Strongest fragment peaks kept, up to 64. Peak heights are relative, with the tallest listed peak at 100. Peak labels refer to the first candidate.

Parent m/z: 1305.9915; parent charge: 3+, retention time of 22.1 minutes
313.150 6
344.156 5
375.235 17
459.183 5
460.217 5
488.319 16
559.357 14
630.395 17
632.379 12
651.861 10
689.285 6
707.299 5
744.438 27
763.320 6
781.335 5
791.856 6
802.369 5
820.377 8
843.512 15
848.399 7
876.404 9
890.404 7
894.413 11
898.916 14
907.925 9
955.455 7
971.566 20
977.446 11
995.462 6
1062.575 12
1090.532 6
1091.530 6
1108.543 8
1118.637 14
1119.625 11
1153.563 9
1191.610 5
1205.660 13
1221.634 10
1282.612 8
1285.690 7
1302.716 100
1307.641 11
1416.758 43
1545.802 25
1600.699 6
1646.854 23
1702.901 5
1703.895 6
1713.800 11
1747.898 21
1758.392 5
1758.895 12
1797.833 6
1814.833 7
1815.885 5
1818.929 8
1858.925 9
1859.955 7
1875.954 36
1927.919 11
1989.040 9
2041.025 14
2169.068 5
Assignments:
375.235	y3
488.319	y4
559.357	y5
630.395	y6
744.438	y7
843.512	y8
971.566	y9
1118.637	y10
1205.660	y11
1302.716	y12
651.861	y12^2
1416.758	y13
1545.802	y14
1646.854	y15
1747.898	y16
1818.929	y17
1875.954	y18
1989.040	y19
1191.610	y33^3
344.156	b3
459.183	b4
707.299	b6
820.377	b7
1153.563	b10
1282.612	b11
1600.699	b14
1713.800	b15
1814.833	b16
907.925	b16^2
1927.919	b17
2041.025	b18
2169.068	b20
1307.641	b24^2
1285.690	y12-NH3
1858.925	y18-NH3
689.285	b6-H2O
802.369	b7-H2O
791.856	b14-H2O^2
848.399	b15-H2O^2
898.916	b16-H2O^2
955.455	b17-H2O^2
460.217	int. PSFQ
Ranked matches:
#1 SQQDTFLPHVEC(+57.02)GTITLIGATTENPSFQVNAALLSR - 99%
Modified residues: carbamidomethylation on C12
Monoisotopic mass: 3914.9473 Da
Precursor mass error: +1.4 ppm
Share of listed intensity explained: 78%
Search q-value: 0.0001
Source protein: ATPase WRNIP1 (WRNIP1, Q96S55)
Position in protein: 336-371
Measured neutral mass: 3914.953 Da

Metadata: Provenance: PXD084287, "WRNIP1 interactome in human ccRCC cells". The sample was taken from Homo sapiens. The sample: strain: 786-O; material: cell lysate immunoprecipitate; health: clear cell renal cell carcinoma; treatment: MG132; time: 6 h; extract: anti-WRNIP1 immunoprecipitation. Proteolysis: trypsin. Recorded with HCD fragmentation (instrument: Q Exactive HF).